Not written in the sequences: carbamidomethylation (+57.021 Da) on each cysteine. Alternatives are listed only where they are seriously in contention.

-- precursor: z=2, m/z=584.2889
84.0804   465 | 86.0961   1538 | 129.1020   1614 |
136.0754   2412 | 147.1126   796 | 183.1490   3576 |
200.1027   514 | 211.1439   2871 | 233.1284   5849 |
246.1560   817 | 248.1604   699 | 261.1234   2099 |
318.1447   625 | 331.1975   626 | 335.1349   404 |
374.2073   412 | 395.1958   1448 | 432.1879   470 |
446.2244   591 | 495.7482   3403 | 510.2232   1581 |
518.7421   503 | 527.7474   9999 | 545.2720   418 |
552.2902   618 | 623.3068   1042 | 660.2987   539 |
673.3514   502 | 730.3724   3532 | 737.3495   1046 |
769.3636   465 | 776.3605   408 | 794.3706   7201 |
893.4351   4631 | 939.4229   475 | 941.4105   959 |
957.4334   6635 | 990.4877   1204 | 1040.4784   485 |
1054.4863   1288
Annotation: 147.1126 [y1] | 248.1604 [y2] | 395.1958 [y3] | 510.2232 [y4] | 623.3068 [y5] | 737.3495 [y6] | 794.3706 [y7] | 957.4334 [y8] | 1054.4863 [y9] | 527.7474 [y9^2] | 211.1439 [b2] | 374.2073 [b3] | 545.2720 [b5] | 129.1020 [y1-H2O] | 331.1975 [y3-CH4SO] | 446.2244 [y4-CH4SO] | 673.3514 [y6-CH4SO] | 730.3724 [y7-CH4SO] | 776.3605 [y7-H2O] | 893.4351 [y8-CH4SO] | 939.4229 [y8-H2O] | 990.4877 [y9-CH4SO] | 495.7482 [y9-CH4SO^2] | 518.7421 [y9-H2O^2] | 183.1490 [a2] | 552.2902 [prec-CH4SO^2] | 233.1284 [internal-PY-CO] | 261.1234 [internal-PY] | 318.1447 [internal-PYG] | 335.1349 [internal-YGN] | 432.1879 [internal-PYGN] | 660.2987 [internal-PYGNLD] | 84.0804 [imm. K-NH3] | 86.0961 [imm. L/I] | 136.0754 [imm. Y]
Ranking:
* LPYGNLDM(ox)TK - very strong, 99%
PTMs: oxidation on M8
Elemental formula: C51H82N12O17S
Monoisotopic mass: 1166.5642 Da
Error: -0.8 ppm
Intensity explained: 96%
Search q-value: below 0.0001
Order not fixed by the main ion series: none

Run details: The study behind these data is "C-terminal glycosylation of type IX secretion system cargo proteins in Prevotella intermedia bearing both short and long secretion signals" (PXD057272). The specimen is from Prevotella intermedia ATCC 25611 = DSM 20706. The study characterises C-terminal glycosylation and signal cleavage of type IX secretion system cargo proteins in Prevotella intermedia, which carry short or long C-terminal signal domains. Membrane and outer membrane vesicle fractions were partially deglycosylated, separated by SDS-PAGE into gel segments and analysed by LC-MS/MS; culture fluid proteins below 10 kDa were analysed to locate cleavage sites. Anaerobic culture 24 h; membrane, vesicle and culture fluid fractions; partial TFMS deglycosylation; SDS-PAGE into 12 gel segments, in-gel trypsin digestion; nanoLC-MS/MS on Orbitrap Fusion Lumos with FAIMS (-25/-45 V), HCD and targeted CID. Sample conditions: strain: ATCC 25611; medium: brain-heart infusion and tryptic soy broth with hemin, vitamin K and cysteine; time: 24 h growth. Digestion of the proteins employed trypsin. The experiment used Orbitrap Fusion Lumos as its mass spectrometer.